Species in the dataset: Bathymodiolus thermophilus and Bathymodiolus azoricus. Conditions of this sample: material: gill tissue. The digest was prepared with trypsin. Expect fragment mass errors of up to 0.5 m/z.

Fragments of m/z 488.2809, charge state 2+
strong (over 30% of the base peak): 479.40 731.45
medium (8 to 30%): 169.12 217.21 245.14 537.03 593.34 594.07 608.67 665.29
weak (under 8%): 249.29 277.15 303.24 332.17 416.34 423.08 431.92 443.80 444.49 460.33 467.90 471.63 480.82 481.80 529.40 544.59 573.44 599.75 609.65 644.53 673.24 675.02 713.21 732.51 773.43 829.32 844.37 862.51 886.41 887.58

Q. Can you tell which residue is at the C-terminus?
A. K, lysine.

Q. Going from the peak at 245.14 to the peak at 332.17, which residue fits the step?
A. That is a gap of 87.03, so it matches serine (S) (residue mass 87.03).

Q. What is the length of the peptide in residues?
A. 9 residues in total.

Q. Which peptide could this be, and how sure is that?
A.
* LMSDILGVK (99%)

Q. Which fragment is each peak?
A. 303.24 -> y(3), 644.53 -> y(6), 731.45 -> y(7), 862.51 -> y(8), 245.14 -> b(2), 332.17 -> b(3), 673.24 -> b(6), 217.21 -> a(2), 479.40 -> p-H2O++, 732.51 -> y(7) isotope

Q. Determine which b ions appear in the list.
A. b2, b3 and b6.